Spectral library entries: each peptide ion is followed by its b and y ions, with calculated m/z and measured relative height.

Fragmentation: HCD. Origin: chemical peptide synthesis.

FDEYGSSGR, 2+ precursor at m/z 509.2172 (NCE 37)
    175.119: 100 y1+
    232.140: 60 y2+
    263.103: 639 b2+
    319.172: 120 y3+
    392.145: 120 b3+
    406.204: 150 y4+
    463.226: 999 y5+
    626.289: 729 y6+
    755.332: 509 y7+
    870.359: 390 y8+

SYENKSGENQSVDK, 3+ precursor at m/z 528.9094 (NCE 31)
    147.113: 193 y1+
    251.103: 387 b2+
    262.140: 354 y2+
    361.208: 129 y3+
    380.145: 64 b3+
    448.240: 290 y4+
    546.270: 290 y10++
    576.299: 129 y5+
    603.291: 580 y11++
    667.813: 999 y12++
    690.342: 226 y6+
    749.344: 193 y13++
    819.384: 64 y7+
    876.406: 258 y8+
    963.438: 516 y9+
    1091.533: 64 y10+

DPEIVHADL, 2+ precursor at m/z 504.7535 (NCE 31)
    132.102: 214 y1+
    213.087: 489 b2+
    247.129: 143 y2+
    318.166: 41 y3+
    342.130: 816 b3+
    346.174: 112 b6++
    381.693: 398 b7++
    439.206: 153 b8++
    447.240: 999 y8++
    455.214: 703 b4+
    554.293: 581 y5+
    667.377: 469 y6+
    691.341: 92 b6+
    762.378: 82 b7+
    796.420: 530 y7+
    877.405: 112 b8+
    893.473: 41 y8+

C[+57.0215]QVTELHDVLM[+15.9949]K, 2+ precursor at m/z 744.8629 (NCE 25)
    147.113: 90 y1+
    289.096: 999 b2+
    294.148: 260 y2+
    388.165: 619 b3+
    407.232: 240 y3+
    489.213: 80 b4+
    506.301: 70 y4+
    541.750: 70 b9++
    600.818: 170 y10++
    618.255: 90 b5+
    621.328: 210 y5+
    671.810: 230 b11++
    758.387: 430 y6+
    868.398: 170 b7+
    871.471: 370 y7+
    983.425: 240 b8+
    1000.513: 350 y8+
    1082.494: 310 b9+
    1101.561: 949 y9+
    1195.578: 370 b10+
    1200.629: 879 y10+
    1342.613: 100 b11+

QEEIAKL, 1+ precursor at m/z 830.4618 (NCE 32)
    258.108: 410 b2+
    260.197: 390 y2+
    331.234: 310 y3+
    387.151: 999 b3+
    444.318: 160 y4+
    500.235: 360 b4+
    571.272: 150 b5+
    573.361: 110 y5+
    699.367: 100 b6+

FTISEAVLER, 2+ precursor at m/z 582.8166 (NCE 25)
    175.119: 50 y1+
    249.123: 569 b2+
    304.162: 80 y2+
    362.207: 30 b3+
    402.217: 10 y7++
    417.246: 170 y3+
    449.239: 60 b4+
    458.759: 170 y8++
    509.282: 30 y9++
    516.314: 170 y4+
    578.282: 20 b5+
    587.351: 340 y5+
    649.319: 20 b6+
    716.394: 280 y6+
    748.388: 10 b7+
    803.426: 999 y7+
    916.510: 669 y8+
    1017.557: 100 y9+